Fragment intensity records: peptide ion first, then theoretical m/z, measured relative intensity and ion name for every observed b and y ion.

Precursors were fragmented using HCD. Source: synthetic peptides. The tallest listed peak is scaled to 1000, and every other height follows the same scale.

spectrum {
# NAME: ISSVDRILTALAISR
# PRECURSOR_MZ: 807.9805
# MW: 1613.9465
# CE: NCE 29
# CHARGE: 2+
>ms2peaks
175.1190: I = 230 y1
201.1234: I = 80 b2
446.2722: I = 50 y4
528.8060: I = 50 b10++
557.3588: I = 1000 y10++
585.3481: I = 50 b11++
620.8666: I = 60 b12++
630.3933: I = 60 y6
658.3519: I = 100 b6
707.9225: I = 60 y13++
731.4410: I = 140 y7
844.5251: I = 150 y8
884.5200: I = 80 b8
957.6091: I = 120 y9
1056.6047: I = 50 b10
1169.6888: I = 90 b11
1240.7260: I = 130 b12
1353.8101: I = 80 b13
1440.8420: I = 130 b14
}

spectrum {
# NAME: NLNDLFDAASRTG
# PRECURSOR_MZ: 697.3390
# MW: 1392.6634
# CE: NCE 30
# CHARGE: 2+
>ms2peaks
177.0870: I = 30 y2
228.1343: I = 570 b2
333.1881: I = 80 y3
342.1772: I = 90 b3
420.2201: I = 230 y4
457.2041: I = 320 b4
491.2572: I = 270 y5
562.2944: I = 530 y6
570.2882: I = 80 b5
609.2991: I = 10 b11++
677.3213: I = 720 y7
717.3566: I = 20 b6
824.3897: I = 1000 y8
937.4738: I = 310 y9
1052.5007: I = 330 y10
1166.5437: I = 700 y11
}

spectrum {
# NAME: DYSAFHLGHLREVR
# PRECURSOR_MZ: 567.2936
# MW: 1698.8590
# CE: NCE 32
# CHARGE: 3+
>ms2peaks
175.1190: I = 80 y1
274.1874: I = 200 y2
279.0975: I = 160 b2
366.1296: I = 70 b3
405.2407: I = 20 y6++
433.7514: I = 130 y7++
437.1667: I = 10 b4
490.2934: I = 170 y8++
558.8229: I = 410 y9++
559.3311: I = 230 y4
632.3571: I = 420 y10++
667.8757: I = 380 y11++
711.3917: I = 1000 y12++
713.8467: I = 10 b12++
721.2940: I = 10 b6
792.9233: I = 20 y13++
866.4955: I = 20 y7
}

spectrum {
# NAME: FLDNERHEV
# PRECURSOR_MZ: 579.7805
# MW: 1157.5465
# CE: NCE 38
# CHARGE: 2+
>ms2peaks
118.0863: I = 30 y1
261.1598: I = 110 b2
376.1867: I = 30 b3
384.1878: I = 150 y3
392.1908: I = 50 y6++
449.7043: I = 40 y7++
456.7198: I = 60 b7++
490.2296: I = 20 b4
506.2463: I = 90 y8++
521.2410: I = 40 b8++
540.2889: I = 160 y4
669.3315: I = 110 y5
775.3734: I = 120 b6
783.3744: I = 480 y6
898.4013: I = 1000 y7
912.4323: I = 110 b7
1011.4854: I = 290 y8
}

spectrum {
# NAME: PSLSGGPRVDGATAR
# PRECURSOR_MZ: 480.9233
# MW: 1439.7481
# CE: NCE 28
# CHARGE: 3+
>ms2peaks
175.1190: I = 20 y1
185.0921: I = 120 b2
298.1761: I = 20 b3
385.2082: I = 10 b4
471.7594: I = 10 y9++
475.2623: I = 90 y5
483.7538: I = 10 b10++
500.2701: I = 20 y10++
528.7809: I = 140 y11++
572.2969: I = 460 y12++
590.2892: I = 20 y6
628.8389: I = 540 y13++
672.3549: I = 1000 y14++
}

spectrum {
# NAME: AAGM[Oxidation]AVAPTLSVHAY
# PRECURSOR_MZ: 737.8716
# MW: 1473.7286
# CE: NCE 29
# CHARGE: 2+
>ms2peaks
143.0815: I = 70 b2
200.1030: I = 340 b3
253.1183: I = 20 y2
347.1384: I = 680 b4
390.1772: I = 1000 y3
418.1755: I = 480 b5
479.7533: I = 20 y9++
489.2456: I = 360 y4
517.2439: I = 420 b6
576.2776: I = 190 y5
588.2810: I = 190 b7
611.8161: I = 10 b13++
638.3237: I = 10 y12++
689.3617: I = 70 y6
790.4094: I = 50 y7
887.4622: I = 940 y8
958.4993: I = 840 y9
1057.5676: I = 300 y10
1128.6047: I = 240 y11
1332.6616: I = 20 y13
}

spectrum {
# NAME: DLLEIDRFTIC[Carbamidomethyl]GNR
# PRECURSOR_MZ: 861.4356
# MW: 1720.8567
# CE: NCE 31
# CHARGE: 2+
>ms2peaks
175.1190: I = 160 y1
229.1183: I = 210 b2
342.2024: I = 120 b3
346.1833: I = 60 y3
471.2449: I = 120 b4
506.2140: I = 90 y4
512.2613: I = 1000 y8++
569.7747: I = 30 y9++
584.3290: I = 20 b5
619.2980: I = 60 y5
626.3168: I = 210 y10++
690.8381: I = 20 y11++
720.3458: I = 80 y6
747.3801: I = 30 y12++
803.9221: I = 920 y13++
855.4570: I = 40 b7
867.4141: I = 120 y7
1002.5255: I = 20 b8
1103.5731: I = 40 b9
1216.6572: I = 70 b10
1376.6879: I = 30 b11
1433.7094: I = 30 b12
1547.7522: I = 60 b13
}

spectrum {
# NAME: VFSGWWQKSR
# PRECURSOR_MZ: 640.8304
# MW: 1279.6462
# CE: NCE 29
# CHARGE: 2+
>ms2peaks
175.1190: I = 90 y1
247.1441: I = 290 b2
262.1510: I = 90 y2
390.2459: I = 60 y3
445.7352: I = 60 y6++
474.2459: I = 150 y7++
517.7620: I = 760 y8++
518.3045: I = 120 y4
591.2961: I = 600 y9++
704.3839: I = 450 y5
890.4631: I = 60 y6
947.4846: I = 280 y7
1034.5166: I = 1000 y8
1181.5851: I = 110 y9
}

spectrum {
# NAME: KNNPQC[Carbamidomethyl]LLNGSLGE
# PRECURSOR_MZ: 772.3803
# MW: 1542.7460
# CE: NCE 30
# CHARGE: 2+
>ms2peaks
148.0604: I = 460 y1
205.0819: I = 1000 y2
243.1452: I = 130 b2
318.1660: I = 760 y3
357.1881: I = 530 b3
405.1980: I = 130 y4
428.2107: I = 160 b7++
454.2408: I = 20 b4
462.2195: I = 200 y5
484.7527: I = 130 b8++
541.7742: I = 120 b9++
570.2849: I = 410 b10++
576.2624: I = 340 y6
582.2994: I = 400 b5
613.8010: I = 300 b11++
670.3430: I = 110 b12++
689.3464: I = 180 y7
698.8537: I = 110 b13++
742.3301: I = 290 b6
802.4305: I = 50 y8
855.4141: I = 630 b7
962.4612: I = 40 y9
968.4982: I = 860 b8
1082.5411: I = 400 b9
1139.5626: I = 140 b10
1187.5725: I = 110 y11
1226.5946: I = 410 b11
1339.6787: I = 100 b12
}

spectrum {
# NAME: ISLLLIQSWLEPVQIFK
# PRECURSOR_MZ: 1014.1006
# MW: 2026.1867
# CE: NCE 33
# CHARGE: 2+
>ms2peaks
147.1128: I = 210 y1
201.1234: I = 240 b2
294.1812: I = 260 y2
314.2074: I = 750 b3
407.2653: I = 150 y3
427.2915: I = 630 b4
535.3239: I = 230 y4
540.3755: I = 270 b5
731.4450: I = 1000 y6
860.4876: I = 220 y7
973.5717: I = 180 y8
1159.6510: I = 120 y9
1246.6830: I = 200 y10
1374.7416: I = 120 y11
1487.8257: I = 80 y12
1600.9098: I = 30 y13
}

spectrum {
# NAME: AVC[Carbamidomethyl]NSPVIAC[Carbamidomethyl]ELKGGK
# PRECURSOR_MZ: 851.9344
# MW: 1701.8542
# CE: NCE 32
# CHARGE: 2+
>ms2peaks
147.1128: I = 60 y1
171.1128: I = 180 b2
204.1343: I = 50 y2
261.1557: I = 370 y3
331.1435: I = 340 b3
389.2507: I = 250 y4
445.1864: I = 40 b4
488.2682: I = 10 y9++
502.3347: I = 170 y5
532.2184: I = 210 b5
586.3288: I = 140 y11++
629.2712: I = 20 b6
629.8448: I = 80 y12++
631.3774: I = 100 y6
686.8663: I = 20 y13++
728.3396: I = 40 b7
750.3709: I = 20 b14++
766.8816: I = 170 y14++
791.4080: I = 260 y7
816.4158: I = 20 y15++
841.4236: I = 20 b8
862.4451: I = 590 y8
975.5292: I = 380 y9
1074.5975: I = 100 y10
1171.6504: I = 1000 y11
1258.6824: I = 240 y12
1372.7253: I = 170 y13
1532.7560: I = 70 y14
}

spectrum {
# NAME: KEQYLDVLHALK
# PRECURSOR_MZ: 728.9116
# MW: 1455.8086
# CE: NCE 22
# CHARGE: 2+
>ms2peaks
147.1128: I = 70 y1
258.1448: I = 80 b2
260.1969: I = 180 y2
331.2340: I = 210 y3
386.2034: I = 110 b3
468.2929: I = 200 y4
549.2667: I = 90 b4
563.7982: I = 140 b9++
581.3770: I = 100 y5
599.3168: I = 540 b10++
600.3428: I = 100 y10++
655.8588: I = 1000 b11++
662.3508: I = 130 b5
664.8641: I = 740 y11++
680.4454: I = 240 y6
777.3777: I = 230 b6
795.4723: I = 200 y7
876.4462: I = 70 b7
908.5564: I = 140 y8
989.5302: I = 110 b8
1071.6198: I = 150 y9
1126.5891: I = 90 b9
1197.6262: I = 90 b10
1199.6783: I = 170 y10
1310.7103: I = 40 b11
1328.7208: I = 150 y11
}

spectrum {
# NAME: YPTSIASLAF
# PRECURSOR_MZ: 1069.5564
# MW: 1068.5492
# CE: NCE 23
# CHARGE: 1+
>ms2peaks
261.1234: I = 20 b2
362.1711: I = 40 b3
449.2031: I = 50 b4
508.2766: I = 30 y5
562.2871: I = 320 b5
621.3607: I = 40 y6
633.3243: I = 550 b6
708.3926: I = 40 y7
720.3563: I = 310 b7
809.4404: I = 20 y8
833.4404: I = 970 b8
904.4775: I = 1000 b9
906.4931: I = 50 y9
}